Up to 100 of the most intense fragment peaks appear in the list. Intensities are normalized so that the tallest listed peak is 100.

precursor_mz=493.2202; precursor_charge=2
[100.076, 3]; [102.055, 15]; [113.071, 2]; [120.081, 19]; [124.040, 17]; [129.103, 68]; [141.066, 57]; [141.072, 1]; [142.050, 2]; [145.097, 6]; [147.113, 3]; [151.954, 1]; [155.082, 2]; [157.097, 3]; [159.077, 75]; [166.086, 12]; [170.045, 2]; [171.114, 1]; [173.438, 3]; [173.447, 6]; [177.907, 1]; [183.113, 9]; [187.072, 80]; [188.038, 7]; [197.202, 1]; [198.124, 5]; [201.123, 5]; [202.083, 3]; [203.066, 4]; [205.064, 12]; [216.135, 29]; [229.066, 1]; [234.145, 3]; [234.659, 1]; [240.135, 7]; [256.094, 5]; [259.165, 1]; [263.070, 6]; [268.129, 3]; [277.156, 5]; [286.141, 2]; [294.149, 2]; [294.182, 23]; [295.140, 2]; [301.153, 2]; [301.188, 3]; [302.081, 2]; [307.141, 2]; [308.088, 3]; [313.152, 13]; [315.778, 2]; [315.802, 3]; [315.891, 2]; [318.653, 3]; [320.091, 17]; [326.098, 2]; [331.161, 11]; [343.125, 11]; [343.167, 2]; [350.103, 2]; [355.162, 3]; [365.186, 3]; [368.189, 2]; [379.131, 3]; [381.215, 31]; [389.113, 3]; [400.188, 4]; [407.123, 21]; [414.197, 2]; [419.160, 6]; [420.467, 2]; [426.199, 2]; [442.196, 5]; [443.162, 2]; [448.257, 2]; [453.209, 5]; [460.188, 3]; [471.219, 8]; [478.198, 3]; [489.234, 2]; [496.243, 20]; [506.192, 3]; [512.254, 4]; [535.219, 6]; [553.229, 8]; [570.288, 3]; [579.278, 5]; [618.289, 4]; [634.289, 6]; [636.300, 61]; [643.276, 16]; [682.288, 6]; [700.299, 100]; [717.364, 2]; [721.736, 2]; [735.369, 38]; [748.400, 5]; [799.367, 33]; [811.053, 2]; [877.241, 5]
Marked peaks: 102.055: Imm-E, 120.081: Imm-F, 129.103: internal VG-CO, 157.097: internal VG, 159.077: a2, 166.086: y1, 187.072: b2, 198.124: internal SK-H2O, 203.066: internal DS, 205.064: internal GM[Oxidation], 216.135: internal SK, 263.070: internal M[Oxidation]D, 268.129: b3-H2O, 277.156: y2-NH3, 286.141: b3, 294.182: y2, 313.152: internal DSK-H2O, 320.091: internal GM[Oxidation]D, 331.161: internal DSK, 343.167: b4, 350.103: internal M[Oxidation]DS, 368.189: y7-CH4SO++, 381.215: y3, 400.188: y7++, 407.123: internal GM[Oxidation]DS, 419.160: internal VGM[Oxidation]D, 426.199: b5-CH4SO, 478.198: internal M[Oxidation]DSK, 496.243: y4, 579.278: y5-CH4SO, 636.300: y6-CH4SO, 643.276: y5, 682.288: y6-H2O, 700.299: y6, 735.369: y7-CH4SO, 799.367: y7
Sequence: GEVGM[Oxidation]DSKF (0.99)
Modifications: oxidation on M5 | Molecular formula: C41H64N10O16S | Theoretical neutral mass: 984.4222 Da | Mass error: +3.6 ppm | Bonds covered: 7 of 8 | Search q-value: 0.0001 | Protein match: Protein AHNAK2 (AHNAK2, Q8IVF2) | Protein positions: 4691-4699 | Neutral mass: 984.426 Da | Order not shown by the fragments: G1-E2

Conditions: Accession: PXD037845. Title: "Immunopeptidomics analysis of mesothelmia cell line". The sample derives from Homo sapiens. The peptides under study were measured in the absence of a protease digestion step. These spectra were measured on Orbitrap Fusion.